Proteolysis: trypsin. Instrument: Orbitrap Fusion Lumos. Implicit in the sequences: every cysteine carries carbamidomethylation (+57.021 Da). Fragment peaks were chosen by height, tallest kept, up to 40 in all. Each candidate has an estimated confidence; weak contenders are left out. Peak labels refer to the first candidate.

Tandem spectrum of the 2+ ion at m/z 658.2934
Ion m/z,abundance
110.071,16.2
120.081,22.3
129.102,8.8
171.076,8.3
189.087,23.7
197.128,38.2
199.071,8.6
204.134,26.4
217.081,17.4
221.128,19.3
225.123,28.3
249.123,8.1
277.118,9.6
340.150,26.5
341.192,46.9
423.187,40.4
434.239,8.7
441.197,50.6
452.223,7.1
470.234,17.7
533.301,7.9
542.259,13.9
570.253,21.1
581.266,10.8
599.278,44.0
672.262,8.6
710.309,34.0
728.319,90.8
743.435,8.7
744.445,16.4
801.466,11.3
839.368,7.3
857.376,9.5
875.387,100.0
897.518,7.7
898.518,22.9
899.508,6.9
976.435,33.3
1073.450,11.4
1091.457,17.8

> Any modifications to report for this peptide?
Yes, the peptide has cyclisation to pyroglutamate on the N-terminus.

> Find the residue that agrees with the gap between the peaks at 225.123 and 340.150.
Between the peaks lies a gap of 115.027, matching aspartate (D), for which the residue mass is 115.027.

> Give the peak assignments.
204.134 y2 +GK | 341.192 y3 +H | 470.234 y4 +E | 599.278 y5 +E | 728.319 y6 +E | 875.387 y7 +F | 976.435 y8 +T | 1091.457 y9 +D | 225.123 b2 +(-17.03)-QL | 340.150 b3 +D | 441.197 b4 +T | 129.102 y1-H2O | 452.223 y4-H2O | 581.266 y5-H2O | 710.309 y6-H2O | 857.376 y7-H2O | 1073.450 y9-H2O | 423.187 b4-H2O | 570.253 b5-H2O | 197.128 a2 | 189.087 DT-CO internal | 199.071 DT-H2O internal | 217.081 DT internal | 221.128 TF-CO internal | 249.123 TF internal | 277.118 FE internal | 110.071 imm(H) | 120.081 imm(F)

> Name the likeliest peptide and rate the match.
#1 (-17.03)-QLDTFEEEHGK [99%]

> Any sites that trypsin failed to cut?
No.

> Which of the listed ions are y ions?
y2, y3, y4, y5, y6, y7, y8 and y9.

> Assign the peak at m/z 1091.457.
m/z 1091.457, ion y9, the last 9 residues (DTFEEEHGK), charge 1+.

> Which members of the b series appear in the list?
b2, b3 and b4.